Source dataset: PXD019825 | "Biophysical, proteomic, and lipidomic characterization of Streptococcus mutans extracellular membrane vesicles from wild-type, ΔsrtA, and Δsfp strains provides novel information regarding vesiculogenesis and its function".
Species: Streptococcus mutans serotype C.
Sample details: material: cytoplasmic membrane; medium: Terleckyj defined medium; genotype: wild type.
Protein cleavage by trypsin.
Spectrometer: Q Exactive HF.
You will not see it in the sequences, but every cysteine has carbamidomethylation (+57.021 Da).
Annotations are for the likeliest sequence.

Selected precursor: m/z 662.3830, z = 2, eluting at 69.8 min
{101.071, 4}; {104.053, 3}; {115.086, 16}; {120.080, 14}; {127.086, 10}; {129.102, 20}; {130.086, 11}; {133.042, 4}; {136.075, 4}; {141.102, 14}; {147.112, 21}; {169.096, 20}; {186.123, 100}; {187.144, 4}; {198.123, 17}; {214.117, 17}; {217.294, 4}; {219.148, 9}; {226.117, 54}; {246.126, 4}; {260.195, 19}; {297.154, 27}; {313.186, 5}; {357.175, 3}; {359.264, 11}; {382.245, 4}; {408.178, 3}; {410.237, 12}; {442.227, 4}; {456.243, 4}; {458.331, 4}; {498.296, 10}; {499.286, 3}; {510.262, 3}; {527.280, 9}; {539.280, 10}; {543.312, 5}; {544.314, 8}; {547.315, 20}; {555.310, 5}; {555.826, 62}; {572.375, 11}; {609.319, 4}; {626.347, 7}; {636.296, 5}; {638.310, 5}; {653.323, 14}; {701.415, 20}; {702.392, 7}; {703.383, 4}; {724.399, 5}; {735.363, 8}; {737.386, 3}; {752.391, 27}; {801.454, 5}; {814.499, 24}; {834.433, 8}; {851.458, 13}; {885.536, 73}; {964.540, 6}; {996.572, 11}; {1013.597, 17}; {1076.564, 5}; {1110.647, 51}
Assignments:
immonium Q: 101.071
y1-H2O: 129.102
y1-NH3: 130.086
y1: 147.112
a2: 186.123
int PQ-CO: 198.123
b2: 214.117
int PQ: 226.117
y2: 260.195
int PQA: 297.154
int QAL: 313.186
int LEN: 357.175
y3: 359.264
int PQAL: 410.237
int QALE: 442.227
int LENV: 456.243
y4: 458.331
y9-H2O^2: 498.296
b5: 510.262
int PQALE: 539.280
y10-NH3^2: 547.315
y10^2: 555.826
y5: 572.375
int PQALEN: 653.323
y6: 701.415
a7: 724.399
b7-NH3: 735.363
b7: 752.391
y7: 814.499
y8: 885.536
y9-NH3: 996.572
y9: 1013.597
y10: 1110.647
Call: NVPQALENVVIK [near certain, 99%]
Mods: none
Chemical formula: C59H102N16O18
Monoisotopic mass: 1322.7558 Da
Cleavages seen: 10 of 11
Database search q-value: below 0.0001
Species: Streptococcus mutans
Precursor neutral mass: 1322.751 Da